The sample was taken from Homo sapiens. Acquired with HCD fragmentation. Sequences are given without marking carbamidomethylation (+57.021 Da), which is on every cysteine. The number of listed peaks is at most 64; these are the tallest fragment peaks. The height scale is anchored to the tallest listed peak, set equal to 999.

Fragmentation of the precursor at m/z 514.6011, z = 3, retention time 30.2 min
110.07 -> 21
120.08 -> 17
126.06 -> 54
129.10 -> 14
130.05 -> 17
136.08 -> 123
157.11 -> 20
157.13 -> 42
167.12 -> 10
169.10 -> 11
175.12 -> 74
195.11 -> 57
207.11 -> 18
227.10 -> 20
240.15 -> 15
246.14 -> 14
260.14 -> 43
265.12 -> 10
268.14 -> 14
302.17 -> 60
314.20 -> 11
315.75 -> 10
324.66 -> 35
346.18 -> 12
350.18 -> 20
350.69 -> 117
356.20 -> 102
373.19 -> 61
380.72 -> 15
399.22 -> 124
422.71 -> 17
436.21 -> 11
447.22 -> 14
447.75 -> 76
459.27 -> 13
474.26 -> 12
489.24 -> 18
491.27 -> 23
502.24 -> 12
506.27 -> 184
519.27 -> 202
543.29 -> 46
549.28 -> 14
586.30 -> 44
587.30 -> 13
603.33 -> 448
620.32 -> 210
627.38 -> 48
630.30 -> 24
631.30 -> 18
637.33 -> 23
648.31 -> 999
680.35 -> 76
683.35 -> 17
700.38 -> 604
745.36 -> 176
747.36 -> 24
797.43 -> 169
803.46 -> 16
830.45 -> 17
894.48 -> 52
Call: RQAYEPPPPPAYR
Conf.: very high, 99%
Other possibilities: none
Monoisotopic mass: 1540.7787 Da | Error: +1.8 ppm | Matched intensity: 86% | Source protein: Thyroid receptor-interacting protein 6 (TRIP6, Q15654) | Order not shown by the fragments: R1-A3, P10-Y12
Annotation:
110.07 -> 21 ?
120.08 -> 17 ?
126.06 -> 54 ?
129.10 -> 14 ?
130.05 -> 17 ?
136.08 -> 123 Y immonium
157.11 -> 20 y1-H2O
157.13 -> 42 ?
167.12 -> 10 int. PP-CO
169.10 -> 11 int. PA
175.12 -> 74 y1
195.11 -> 57 int. PP
207.11 -> 18 ?
227.10 -> 20 int. EP
240.15 -> 15 ?
246.14 -> 14 ?
260.14 -> 43 b4^2
265.12 -> 10 ?
268.14 -> 14 b2-NH3
302.17 -> 60 y5^2
314.20 -> 11 ?
315.75 -> 10 ?
324.66 -> 35 b5^2
346.18 -> 12 ?
350.18 -> 20 ?
350.69 -> 117 y6^2
356.20 -> 102 b3
373.19 -> 61 b6^2
380.72 -> 15 ?
399.22 -> 124 y7^2
422.71 -> 17 ?
436.21 -> 11 ?
447.22 -> 14 ?
447.75 -> 76 y8^2
459.27 -> 13 ?
474.26 -> 12 ?
489.24 -> 18 y4-NH3
491.27 -> 23 a4
502.24 -> 12 b4-NH3
506.27 -> 184 y4
519.27 -> 202 b4
543.29 -> 46 ?
549.28 -> 14 ?
586.30 -> 44 y5-NH3
587.30 -> 13 ?
603.33 -> 448 y5
620.32 -> 210 y11-H2O^2
627.38 -> 48 ?
630.30 -> 24 b5-H2O
631.30 -> 18 ?
637.33 -> 23 ?
648.31 -> 999 b5
680.35 -> 76 ?
683.35 -> 17 y6-NH3
700.38 -> 604 y6
745.36 -> 176 b6
747.36 -> 24 ?
797.43 -> 169 y7
803.46 -> 16 ?
830.45 -> 17 ?
894.48 -> 52 y8